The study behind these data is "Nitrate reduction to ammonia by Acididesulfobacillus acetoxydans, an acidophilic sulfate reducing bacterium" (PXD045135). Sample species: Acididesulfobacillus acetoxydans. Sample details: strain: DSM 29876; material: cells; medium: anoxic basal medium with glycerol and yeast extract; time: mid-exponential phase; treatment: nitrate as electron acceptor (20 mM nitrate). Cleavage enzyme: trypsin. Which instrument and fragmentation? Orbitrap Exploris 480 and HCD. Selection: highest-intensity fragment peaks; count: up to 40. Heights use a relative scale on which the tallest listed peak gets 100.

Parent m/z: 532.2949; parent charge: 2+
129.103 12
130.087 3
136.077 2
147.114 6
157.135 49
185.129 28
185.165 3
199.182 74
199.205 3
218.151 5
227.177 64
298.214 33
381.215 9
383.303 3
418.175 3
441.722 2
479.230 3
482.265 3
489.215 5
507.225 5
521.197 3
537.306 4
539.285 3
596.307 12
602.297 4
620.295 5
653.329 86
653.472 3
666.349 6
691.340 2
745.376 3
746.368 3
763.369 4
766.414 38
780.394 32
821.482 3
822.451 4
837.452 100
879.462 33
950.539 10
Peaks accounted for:
* 129.10 = y1-H2O
* 130.09 = y1-NH3
* 136.08 = imm(Y)
* 147.11 = y1
* 157.14 = a2
* 185.13 = b2
* 381.22 = b4-NH3
* 537.31 = y4
* 666.35 = y5
* 763.37 = y6-NH3
* 780.39 = y6
* 879.46 = y7
Top candidate: ALVNENYLK
P(correct): 99%
Elemental formula: C48H78N12O15; Monoisotopic mass: 1062.5710 Da; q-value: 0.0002; Organism: Acididesulfobacillus acetoxydans; Precursor neutral mass: 1062.575 Da
Probably co-isolated: LLAIGGGTYAK (2+, m/z 532.31): y2 218.15, b2 227.18, b3 298.21, y4 482.27, y5 539.29, y6 596.31, y7 653.33, y8 766.41, y9 837.45, y10 950.54